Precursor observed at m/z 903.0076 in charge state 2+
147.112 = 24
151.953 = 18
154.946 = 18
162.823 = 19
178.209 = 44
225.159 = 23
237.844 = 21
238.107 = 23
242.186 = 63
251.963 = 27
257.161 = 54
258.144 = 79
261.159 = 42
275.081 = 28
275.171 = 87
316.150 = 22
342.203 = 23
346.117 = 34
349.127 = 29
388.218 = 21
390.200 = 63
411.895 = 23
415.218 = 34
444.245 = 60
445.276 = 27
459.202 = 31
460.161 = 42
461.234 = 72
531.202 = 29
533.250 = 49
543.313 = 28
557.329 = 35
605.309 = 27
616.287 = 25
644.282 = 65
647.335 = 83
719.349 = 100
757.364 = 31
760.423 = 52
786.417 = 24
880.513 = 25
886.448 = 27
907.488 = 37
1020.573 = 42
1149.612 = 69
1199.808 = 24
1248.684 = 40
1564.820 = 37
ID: LKSDLVELFLSVADQK, very high
Mods: none | Monoisotopic mass: 1803.9982 Da | Mass error: +1.3 ppm | Matched intensity: 54% | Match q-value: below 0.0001 | Protein: Phosphoribosylamine--glycine ligase (purD, A5FL49) | Organism: Flavobacterium johnsoniae | Observed mass: 1804.001 Da | Order taken from the database: L1-K2, S3-D4, S11-V12
Peak identities:
147.11,y1 +K
275.17,y2 +Q
390.20,y3 +D
461.23,y4 +A
647.34,y6 +SV
760.42,y7 +L
907.49,y8 +F
1020.57,y9 +L
1149.61,y10 +E
1248.68,y11 +V
242.19,b2 +LK
444.25,b4 +SD
557.33,b5 +L
257.16,y2-H2O
258.14,y2-NH3
225.16,b2-NH3
880.51,b8-H2O
261.16,internal LF
316.15,internal SDL
342.20,internal LVE
415.22,internal SDLV

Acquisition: In terms of species, the sample is from Flavobacterium johnsoniae UW101. Recorded for this sample: strain: UW101; extract: SDS-PAGE gel bands, trypsin digest. The protease here was trypsin. The mass spectrometer was Orbitrap Fusion Lumos.